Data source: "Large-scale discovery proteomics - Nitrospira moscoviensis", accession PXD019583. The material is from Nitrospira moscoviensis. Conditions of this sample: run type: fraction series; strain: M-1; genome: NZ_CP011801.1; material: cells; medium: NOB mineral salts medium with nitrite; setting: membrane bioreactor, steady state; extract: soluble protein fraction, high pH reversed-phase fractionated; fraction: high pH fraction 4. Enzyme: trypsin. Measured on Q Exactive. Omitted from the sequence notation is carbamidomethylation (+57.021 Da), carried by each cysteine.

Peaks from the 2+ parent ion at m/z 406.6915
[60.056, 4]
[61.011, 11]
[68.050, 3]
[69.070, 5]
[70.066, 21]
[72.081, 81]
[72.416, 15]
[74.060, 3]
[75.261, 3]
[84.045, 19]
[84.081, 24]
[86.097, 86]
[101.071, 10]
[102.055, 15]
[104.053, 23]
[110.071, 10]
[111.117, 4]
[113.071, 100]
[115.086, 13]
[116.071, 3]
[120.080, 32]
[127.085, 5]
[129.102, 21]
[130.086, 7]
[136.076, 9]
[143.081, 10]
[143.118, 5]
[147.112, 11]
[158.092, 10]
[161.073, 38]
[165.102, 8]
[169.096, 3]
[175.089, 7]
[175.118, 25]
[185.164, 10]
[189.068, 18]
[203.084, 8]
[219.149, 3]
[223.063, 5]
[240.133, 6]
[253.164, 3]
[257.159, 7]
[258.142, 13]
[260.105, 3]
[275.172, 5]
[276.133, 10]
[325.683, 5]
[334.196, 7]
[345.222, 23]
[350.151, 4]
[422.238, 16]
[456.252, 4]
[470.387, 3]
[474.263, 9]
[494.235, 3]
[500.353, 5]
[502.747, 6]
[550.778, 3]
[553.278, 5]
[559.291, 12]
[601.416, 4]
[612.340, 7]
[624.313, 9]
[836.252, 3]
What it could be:
  GMAMFQK, probability 0.99
PTMs: none | Chemical formula: C35H57N9O9S2 | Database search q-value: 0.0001 | Protein: Iron-sulfur cluster carrier protein (mrp, A0A0K2GD16) | Protein positions: 174-180 | Organism: Nitrospira moscoviensis | Residues the ladder does not order: G1-M2
Fragment ions: 147.112 y1, 275.172 y2, 422.238 y3, 553.278 y4, 624.313 y5, 189.068 b2, 260.105 b3, 129.102 y1-H2O, 130.086 y1-NH3, 257.159 y2-H2O, 258.142 y2-NH3, 161.073 a2, 350.151 int(AMF), 84.045 Q-NH3 immonium, 84.081 K-NH3 immonium, 101.071 Q immonium, 104.053 M immonium, 120.080 F immonium